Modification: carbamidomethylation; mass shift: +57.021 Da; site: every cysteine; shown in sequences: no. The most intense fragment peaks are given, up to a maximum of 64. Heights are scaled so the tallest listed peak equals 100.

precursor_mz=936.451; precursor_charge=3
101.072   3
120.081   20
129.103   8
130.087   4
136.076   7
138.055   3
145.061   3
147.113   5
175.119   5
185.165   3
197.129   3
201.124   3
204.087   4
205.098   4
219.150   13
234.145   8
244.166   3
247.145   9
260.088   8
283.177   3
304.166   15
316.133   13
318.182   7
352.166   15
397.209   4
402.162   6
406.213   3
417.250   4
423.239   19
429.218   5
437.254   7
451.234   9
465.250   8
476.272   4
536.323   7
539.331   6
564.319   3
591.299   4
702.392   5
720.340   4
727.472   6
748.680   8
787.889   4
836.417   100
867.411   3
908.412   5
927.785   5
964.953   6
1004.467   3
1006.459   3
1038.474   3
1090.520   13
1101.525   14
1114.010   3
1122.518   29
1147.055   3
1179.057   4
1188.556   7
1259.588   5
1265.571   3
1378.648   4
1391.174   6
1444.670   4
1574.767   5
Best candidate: VFGFLPAM(ox)IGGQEGQASPHFEDLESK
Assignment confidence: 0.99
Elemental formula: C126H187N31O40S
Calculated monoisotopic mass: 2806.3272 Da
Matched intensity: 56%
Protein's organism: Homo sapiens
Precursor neutral mass: 2806.331 Da
Residues whose order the peaks leave open: V1-F2, P6-A7, G10-E13, G14-Q15, L23-E24
Explained peaks:
101.072   3 <immonium Q>
120.081   20 <immonium F>
129.103   8 <y1-H2O>
130.087   4 <y1-NH3>
136.076   7 <none>
138.055   3 <none>
145.061   3 <none>
147.113   5 <y1>
175.119   5 <none>
185.165   3 <none>
197.129   3 <none>
201.124   3 <none>
204.087   4 <none>
205.098   4 <none>
219.150   13 <a2>
234.145   8 <y2>
244.166   3 <none>
247.145   9 <b2>
260.088   8 <none>
283.177   3 <none>
304.166   15 <b3>
316.133   13 <PAM(ox) internal>
318.182   7 <GFL internal>
352.166   15 <FGF internal>
397.209   4 <none>
402.162   6 <none>
406.213   3 <none>
417.250   4 <none>
423.239   19 <a4>
429.218   5 <LPAM(ox) internal>
437.254   7 <none>
451.234   9 <b4>
465.250   8 <FGFL internal>
476.272   4 <y4>
536.323   7 <a5>
539.331   6 <none>
564.319   3 <b5>
591.299   4 <y5>
702.392   5 <none>
720.340   4 <y6>
727.472   6 <none>
748.680   8 <none>
787.889   4 <none>
836.417   100 <none>
867.411   3 <y7>
908.412   5 <y17(2+)>
927.785   5 <none>
964.953   6 <y18(2+)>
1004.467   3 <y8>
1006.459   3 <none>
1038.474   3 <y19(2+)>
1090.520   13 <y21-CH4SO(2+)>
1101.525   14 <y9>
1114.010   3 <y21-NH3(2+)>
1122.518   29 <y21(2+)>
1147.055   3 <y22-CH4SO(2+)>
1179.057   4 <y22(2+)>
1188.556   7 <y10>
1259.588   5 <y11>
1265.571   3 <none>
1378.648   4 <none>
1391.174   6 <none>
1444.670   4 <y13>
1574.767   5 <none>

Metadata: Organism(s): Homo sapiens. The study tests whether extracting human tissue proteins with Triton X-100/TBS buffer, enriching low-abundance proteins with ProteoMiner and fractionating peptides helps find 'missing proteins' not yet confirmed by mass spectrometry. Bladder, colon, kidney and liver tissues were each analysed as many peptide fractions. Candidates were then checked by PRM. Sample details: material: kidney tissue; method: LC-MS/MS, Q Exactive HF. Digestion: trypsin. Fragmented by HCD.